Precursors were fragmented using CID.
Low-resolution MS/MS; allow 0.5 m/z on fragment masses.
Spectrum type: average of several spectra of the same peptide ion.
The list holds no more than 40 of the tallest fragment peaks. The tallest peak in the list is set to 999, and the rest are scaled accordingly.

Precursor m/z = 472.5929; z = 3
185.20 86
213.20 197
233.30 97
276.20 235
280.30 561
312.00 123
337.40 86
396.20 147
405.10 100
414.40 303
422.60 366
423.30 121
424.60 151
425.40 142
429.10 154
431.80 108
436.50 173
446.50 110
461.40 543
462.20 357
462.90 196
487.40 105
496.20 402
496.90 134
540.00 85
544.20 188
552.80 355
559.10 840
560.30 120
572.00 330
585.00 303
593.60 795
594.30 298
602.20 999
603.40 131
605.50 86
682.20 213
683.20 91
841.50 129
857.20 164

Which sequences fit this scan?
#1 LVVLFGNNPGETR (very high)

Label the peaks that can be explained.
* 185.20 = a2
* 213.20 = b2
* 276.20 = y2
* 280.30 = y5^2
* 337.40 = y6^2
* 405.10 = y3
* 422.60 = y8^2
* 429.10 = b8^2
* 487.40 = y9-18^2
* 496.20 = y9^2
* 552.80 = y10^2
* 559.10 = y5
* 602.20 = y11^2

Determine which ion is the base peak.
Ion: y11^2. m/z: 602.20. Corresponds to the last 11 residues (VLFGNNPGETR), charge 2+.

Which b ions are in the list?
b2 and b8.

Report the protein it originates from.
Dimethyl sulfoxide reductase DmsA (dmsA, P18775), residues 234 to 246.

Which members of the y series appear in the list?
y2, y3, y5, y6, y8, y9, y10 and y11.